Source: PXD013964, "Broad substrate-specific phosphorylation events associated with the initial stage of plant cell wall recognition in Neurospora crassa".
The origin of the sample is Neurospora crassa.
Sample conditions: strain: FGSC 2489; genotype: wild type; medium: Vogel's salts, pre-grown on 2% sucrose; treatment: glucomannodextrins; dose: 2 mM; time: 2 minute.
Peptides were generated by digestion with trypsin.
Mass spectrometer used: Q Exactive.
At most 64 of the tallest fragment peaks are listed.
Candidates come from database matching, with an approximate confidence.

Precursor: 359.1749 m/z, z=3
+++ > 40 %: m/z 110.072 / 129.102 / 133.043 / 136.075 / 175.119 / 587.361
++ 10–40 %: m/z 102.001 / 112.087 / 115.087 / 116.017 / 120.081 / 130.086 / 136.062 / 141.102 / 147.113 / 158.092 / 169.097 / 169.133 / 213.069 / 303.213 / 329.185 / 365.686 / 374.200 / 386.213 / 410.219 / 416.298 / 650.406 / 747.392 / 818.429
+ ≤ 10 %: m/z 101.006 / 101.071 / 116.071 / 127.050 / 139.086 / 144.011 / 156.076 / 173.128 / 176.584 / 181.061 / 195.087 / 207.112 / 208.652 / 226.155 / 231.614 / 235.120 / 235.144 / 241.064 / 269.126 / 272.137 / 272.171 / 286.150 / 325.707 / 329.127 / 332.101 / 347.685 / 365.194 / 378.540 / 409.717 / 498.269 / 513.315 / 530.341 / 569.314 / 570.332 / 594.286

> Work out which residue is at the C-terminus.
Arginine, symbol R.

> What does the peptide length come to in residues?
The peptide is 9 residues long.

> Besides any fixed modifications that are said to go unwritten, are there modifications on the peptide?
Yes. To report: carbamidomethylation on C1 and carbamidomethylation on C4.

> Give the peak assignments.
175.12,y1+
133.04,a1+
587.36,y5+
747.39,y6+
374.20,y6++
818.43,y7+
303.21,y2+
416.30,y3+
112.09,imm(R-NH3)
158.09,y1-NH3+
365.69,y6-NH3++
329.13,b3+
409.72,y7++
332.10,internal-C[Carbamidomethyl]GN
530.34,y4+
513.32,y4-NH3+
570.33,y5-NH3+
208.65,y3++

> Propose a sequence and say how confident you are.
1. C[Carbamidomethyl]PAC[Carbamidomethyl]GNLKR	confident

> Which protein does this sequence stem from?
Large ribosomal subunit protein bL32m (mrpl32, Q1K4P1), residues 94 to 102.

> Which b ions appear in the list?
b3.

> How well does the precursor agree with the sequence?
The theoretical m/z is 359.1760, which gives an error of -3.2 ppm.

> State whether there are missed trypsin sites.
Missed cleavage count: 1; located after K8.